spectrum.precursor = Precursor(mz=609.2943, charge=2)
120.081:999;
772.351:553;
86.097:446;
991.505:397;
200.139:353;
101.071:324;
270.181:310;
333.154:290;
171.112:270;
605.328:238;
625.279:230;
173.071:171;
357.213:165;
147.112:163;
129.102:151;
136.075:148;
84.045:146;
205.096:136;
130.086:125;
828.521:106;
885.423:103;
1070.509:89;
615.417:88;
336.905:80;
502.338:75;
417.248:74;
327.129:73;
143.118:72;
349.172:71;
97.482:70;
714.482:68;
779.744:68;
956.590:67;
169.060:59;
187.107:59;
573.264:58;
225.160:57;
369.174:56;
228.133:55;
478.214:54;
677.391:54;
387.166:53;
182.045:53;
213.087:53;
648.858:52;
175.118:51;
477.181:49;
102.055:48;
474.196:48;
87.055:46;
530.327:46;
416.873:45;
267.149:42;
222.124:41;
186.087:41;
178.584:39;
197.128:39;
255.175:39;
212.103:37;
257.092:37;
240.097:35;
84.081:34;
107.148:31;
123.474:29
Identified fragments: y1+ (147.112); y3+ (349.172); y4+ (478.214); y5+ (625.279); y6+ (772.351); y7+ (885.423); y9+ (1070.509); b2+ (205.096); b3+ (333.154); y1-H2O+ (129.102); y1-NH3+ (130.086); Imm-E-H2O (84.045); Imm-K-NH3 (84.081); Imm-L/I (86.097); Imm-Q (101.071); Imm-E (102.055); Imm-F (120.081)
Call: FGQIFFESDK, 99%
Calculated mass: 1216.5764 Da; Precursor mass error: -2.0 ppm; Bond coverage: 8 of 9; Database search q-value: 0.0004; Neutral mass: 1216.574 Da; Order not fixed by the main ion series: S8-D9

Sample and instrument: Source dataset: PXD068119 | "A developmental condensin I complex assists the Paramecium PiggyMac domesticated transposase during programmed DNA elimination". The sample comes from Paramecium tetraurelia. Digest: trypsin. Spectra were acquired on timsTOF Pro 2.